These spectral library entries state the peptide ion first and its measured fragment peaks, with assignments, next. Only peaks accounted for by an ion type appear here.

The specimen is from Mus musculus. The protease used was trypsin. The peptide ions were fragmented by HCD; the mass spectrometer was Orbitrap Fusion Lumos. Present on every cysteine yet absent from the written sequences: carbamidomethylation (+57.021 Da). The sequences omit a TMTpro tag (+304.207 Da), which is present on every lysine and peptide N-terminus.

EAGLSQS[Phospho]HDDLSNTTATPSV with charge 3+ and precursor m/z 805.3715
157.097   17 <internal-PS-CO>,
167.081   7 <internal-PS-H2O>,
185.092   42 <internal-PS>,
199.108   5 <internal-TP>,
205.118   26 <y2>,
284.160   5 <y3-H2O>,
302.171   100 <y3>,
305.214   12 <tag ion>,
403.219   13 <y4>,
434.257   20 <b1>,
505.294   6 <b2>,
548.789   5 <b8-H3PO4(2+)>,
562.315   14 <b3>,
606.302   14 <b9-H3PO4(2+)>,
647.404   7 <a4>,
655.296   7 <b9(2+)>,
663.815   50 <b10-H3PO4(2+)>,
675.399   14 <b4>,
712.803   26 <b10(2+)>,
720.357   30 <b11-H3PO4(2+)>,
762.430   10 <b5>,
763.873   16 <b12-H3PO4(2+)>,
769.345   15 <b11(2+)>,
820.894   21 <b13-H3PO4(2+)>,
869.883   7 <b13(2+)>,
871.417   7 <b14-H3PO4(2+)>,
890.489   9 <b6>,
911.400   5 <b14-H2O(2+)>,
959.510   9 <b7-H3PO4>
Certainty: confident

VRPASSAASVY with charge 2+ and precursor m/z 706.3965
136.076   9 <immonium Y>,
159.113   11 <internal-SV-CO>,
182.081   15 <y1>,
187.108   8 <internal-SV>,
281.149   10 <y2>,
305.214   7 <tag ion>,
404.283   4 <b1>,
451.772   4 <b6(2+)>,
487.291   15 <b7(2+)>,
522.810   46 <b8(2+)>,
543.357   5 <b2-NH3>,
557.320   43 <b9-H2O(2+)>,
560.384   4 <b2>,
566.326   100 <b9(2+)>,
606.854   15 <b10-H2O(2+)>,
615.860   17 <b10(2+)>,
697.391   5 <precursor-H2O(2+)>,
902.536   3 <b6>,
945.578   9 <a7>,
973.574   7 <b7>,
1016.616   17 <a8>,
1027.583   3 <b8-NH3>,
1044.609   12 <b8>,
1103.647   26 <a9>,
1113.631   15 <b9-H2O>,
1131.642   34 <b9>
Certainty: confident

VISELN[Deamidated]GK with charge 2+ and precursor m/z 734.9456
305.214   37 <tag ion>,
376.288   31 <a1>,
404.282   83 <b1>,
451.320   29 <y1>,
489.372   4 <a2>,
508.341   100 <y2>,
517.366   36 <b2>,
604.398   15 <b3>,
623.368   56 <y3>,
715.429   5 <b4-H2O>,
725.941   7 <precursor-H2O(2+)>,
818.530   5 <a5>,
846.524   31 <b5>,
865.492   7 <y5>,
952.525   24 <y6>,
961.551   54 <b6>,
1018.573   6 <b7>,
1047.599   4 <y7-H2O>,
1065.609   20 <y7>
Certainty: confident

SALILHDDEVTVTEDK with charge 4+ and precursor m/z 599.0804
110.071   11 <immonium H>,
173.128   5 <internal-VT-CO>,
183.113   3 <internal-VT-H2O>,
201.123   4 <internal-VT>,
203.102   12 <internal-TE-CO>,
213.087   4 <internal-TE-H2O>,
226.163   4 <y1(2+)>,
231.097   9 <internal-TE>,
305.214   11 <tag ion>,
392.246   3 <b1>,
451.320   59 <y1>,
463.283   8 <b2>,
470.300   10 <b6(2+)>,
497.162   5 <internal-HDDE>,
527.814   17 <b7(2+)>,
548.336   4 <y2-H2O>,
548.372   5 <a3>,
566.346   62 <y2>,
576.367   23 <b3>,
585.327   33 <b8(2+)>,
649.848   100 <b9(2+)>,
677.379   6 <y3-H2O>,
689.451   26 <b4>,
695.389   24 <y3>,
699.383   39 <b10(2+)>,
740.901   81 <b11-H2O(2+)>,
749.907   12 <b11(2+)>,
796.436   17 <y4>,
802.535   24 <b5>,
840.959   5 <b13-H2O(2+)>,
878.473   6 <y5-NH3>
Certainty: confident